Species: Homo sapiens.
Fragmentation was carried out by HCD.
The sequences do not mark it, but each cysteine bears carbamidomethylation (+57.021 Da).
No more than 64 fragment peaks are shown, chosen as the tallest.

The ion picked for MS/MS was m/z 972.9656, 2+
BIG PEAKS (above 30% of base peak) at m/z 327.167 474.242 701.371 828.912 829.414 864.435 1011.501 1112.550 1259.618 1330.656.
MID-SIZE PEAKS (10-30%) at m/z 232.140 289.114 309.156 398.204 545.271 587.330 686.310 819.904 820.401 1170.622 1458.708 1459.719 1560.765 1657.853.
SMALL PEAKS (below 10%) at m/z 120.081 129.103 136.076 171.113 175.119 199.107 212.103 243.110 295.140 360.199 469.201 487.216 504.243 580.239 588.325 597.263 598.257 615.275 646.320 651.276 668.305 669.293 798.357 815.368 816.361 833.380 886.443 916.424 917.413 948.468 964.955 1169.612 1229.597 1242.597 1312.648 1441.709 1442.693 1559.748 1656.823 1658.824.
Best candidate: SSNPTQAFTFYNINQGR, secure
Calculated monoisotopic mass: 1943.9126 Da | Share of listed intensity explained: 87% | Bond coverage: 14 of 16 | Protein's organism: Homo sapiens
Peaks accounted for: 120.081 -> immonium F, 136.076 -> immonium Y, 171.113 -> int. PT-CO, 175.119 -> y_1, 199.107 -> int. PT, 212.103 -> int. NP, 232.140 -> y_2, 243.110 -> int. NQ, 289.114 -> b_3, 309.156 -> int. PTQ-H2O, 327.167 -> int. PTQ, 360.199 -> y_3, 398.204 -> int. PTQA, 469.201 -> b_5-H2O, 474.242 -> y_4, 487.216 -> b_5, 545.271 -> int. PTQAF, 587.330 -> y_5, 597.263 -> b_6-H2O, 615.275 -> b_6, 646.320 -> int. PTQAFT, 668.305 -> b_7-H2O, 686.310 -> b_7, 701.371 -> y_6, 815.368 -> b_8-H2O, 819.904 -> y_14-H2O++, 820.401 -> y_14-NH3++, 828.912 -> y_14++, 829.414 -> y_14++ iso1, 833.380 -> b_8, 864.435 -> y_7, 916.424 -> b_9-H2O, 1011.501 -> y_8, 1112.550 -> y_9, 1242.597 -> y_10-NH3, 1259.618 -> y_10, 1312.648 -> y_11-H2O, 1330.656 -> y_11, 1458.708 -> y_12, 1459.719 -> y_12 iso1, 1559.748 -> y_13, 1656.823 -> y_14